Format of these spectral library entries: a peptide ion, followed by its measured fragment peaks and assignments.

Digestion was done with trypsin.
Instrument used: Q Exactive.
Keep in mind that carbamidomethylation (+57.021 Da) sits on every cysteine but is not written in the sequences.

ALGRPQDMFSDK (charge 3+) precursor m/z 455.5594
155.082 = 20
157.134 = 1000 a_2
159.092 = 47
172.109 = 19
175.120 = 56
185.129 = 145 b_2
197.104 = 270
197.129 = 24
214.131 = 164 int GR
215.140 = 22
226.120 = 131 int PQ
231.114 = 93
233.165 = 89
235.109 = 26 int FS
244.130 = 46 y_2-H2O
244.166 = 101
245.114 = 27 y_2-NH3
249.125 = 18
251.122 = 18
262.140 = 253 y_2
288.204 = 86
303.212 = 19
327.215 = 54 int LGR
331.162 = 48 y_3-H2O
341.146 = 75 int PQD
349.172 = 336 y_3
349.212 = 20
355.198 = 43
411.248 = 47
439.245 = 19 int GRPQ
472.188 = 46 int PQDM
482.284 = 21
484.214 = 22 y_8^2+
496.241 = 132 y_4
520.279 = 22
538.259 = 24
554.270 = 494
581.762 = 20
582.269 = 22
590.776 = 516 y_10^2+
627.282 = 167 y_5
634.329 = 52
647.318 = 132 y_11^2+
651.351 = 119
657.319 = 24
667.359 = 138
685.309 = 192
738.391 = 26 b_7
742.311 = 55 y_6
798.398 = 64
804.390 = 123
832.381 = 135
834.396 = 25
870.385 = 18
891.416 = 24
919.414 = 96
920.403 = 50
949.410 = 20 y_8-H2O
962.451 = 53
967.419 = 128 y_8
1034.438 = 293
1051.475 = 23
1052.442 = 56
1147.523 = 73
Certainty: 99%